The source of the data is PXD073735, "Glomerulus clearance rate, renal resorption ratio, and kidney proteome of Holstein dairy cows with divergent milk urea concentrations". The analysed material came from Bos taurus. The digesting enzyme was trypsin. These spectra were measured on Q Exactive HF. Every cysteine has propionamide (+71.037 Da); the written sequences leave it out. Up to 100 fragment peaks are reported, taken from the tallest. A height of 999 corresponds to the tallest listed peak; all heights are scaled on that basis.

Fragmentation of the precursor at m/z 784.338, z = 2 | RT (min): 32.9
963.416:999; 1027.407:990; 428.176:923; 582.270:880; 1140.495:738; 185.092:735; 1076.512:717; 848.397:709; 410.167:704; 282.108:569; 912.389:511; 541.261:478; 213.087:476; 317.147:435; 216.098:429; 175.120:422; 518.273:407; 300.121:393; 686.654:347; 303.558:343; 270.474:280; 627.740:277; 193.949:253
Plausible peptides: {"DPSQIDSNEPYM(ox)R": 0.99}
Elemental formula: C64H98N18O26S
Calculated mass: 1566.6620 Da
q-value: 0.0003
Observed mass: 1566.661 Da
Ion assignments:
y1: 175.12
a2: 185.09
b2: 213.09
internal-SQ: 216.10
b3-H2O: 282.11
b3: 300.12
b4-H2O: 410.17
b4: 428.18
y4-CH4SO: 518.27
b5: 541.26
y4: 582.27
y7: 912.39
y8-CH4SO: 963.42
y8: 1027.41
y9: 1140.50